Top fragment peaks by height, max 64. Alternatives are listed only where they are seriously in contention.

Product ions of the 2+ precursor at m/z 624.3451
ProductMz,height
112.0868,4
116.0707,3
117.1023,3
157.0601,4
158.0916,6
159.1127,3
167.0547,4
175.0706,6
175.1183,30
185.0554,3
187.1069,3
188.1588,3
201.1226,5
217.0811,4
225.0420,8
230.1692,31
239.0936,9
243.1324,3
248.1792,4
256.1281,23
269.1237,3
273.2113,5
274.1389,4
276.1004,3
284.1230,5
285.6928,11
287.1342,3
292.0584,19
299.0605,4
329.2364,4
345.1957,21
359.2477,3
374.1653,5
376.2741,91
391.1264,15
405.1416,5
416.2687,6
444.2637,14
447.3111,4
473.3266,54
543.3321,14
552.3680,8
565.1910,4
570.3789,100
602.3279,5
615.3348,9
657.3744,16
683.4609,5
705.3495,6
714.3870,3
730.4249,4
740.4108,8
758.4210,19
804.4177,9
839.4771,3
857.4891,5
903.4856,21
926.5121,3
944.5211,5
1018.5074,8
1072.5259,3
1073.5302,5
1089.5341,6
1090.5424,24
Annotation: y1 +R = 175.1183, y6 = 705.3495, y7 +V = 804.4177, y8 +V = 903.4856, b1 +[+229.1629]-D = 345.1957, b2 +V = 444.2637, b3 +V = 543.3321, b4 +N = 657.3744, b5 +T = 758.4210, b6 +V = 857.4891, b7 +S = 944.5211, y1-17 = 158.0916, y2-17 = 287.1342, y3-17 = 374.1653, b5-18 = 740.4108, b6-18 = 839.4771, b7-18 = 926.5121, a2 = 416.2687, a5 = 730.4249, prec-18(2+) = 615.3348, imm R-17 = 112.0868, tag ion = 230.1692
Ranked matches:
1. [+229.1629]-DVVNTVSER (very high, 99%)
Modified residues: a TMT 6/10/11-plex tag on the N-terminus; Formula: C49[13C]4H91N14[15N]O19; Error: +2.9 ppm; Share of listed intensity explained: 33%; Bonds covered: 8 of 8; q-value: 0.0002; Protein match: Intraflagellar transport protein 172 (IFT172, Q5DM57); Position in protein: 1343-1351; Protein's organism: Chlamydomonas reinhardtii; Precursor neutral mass: 1246.676 Da; Order not fixed by the main ion series: none

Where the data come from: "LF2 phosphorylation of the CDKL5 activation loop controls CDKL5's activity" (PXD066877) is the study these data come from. Organism(s): Chlamydomonas reinhardtii. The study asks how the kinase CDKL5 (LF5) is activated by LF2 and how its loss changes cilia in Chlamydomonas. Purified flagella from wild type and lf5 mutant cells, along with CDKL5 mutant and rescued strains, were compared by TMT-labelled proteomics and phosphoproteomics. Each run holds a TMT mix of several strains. The sample: method: TMT 6-plex, Q Exactive Plus. The peptides result from digestion with trypsin. The spectra were recorded with HCD fragmentation.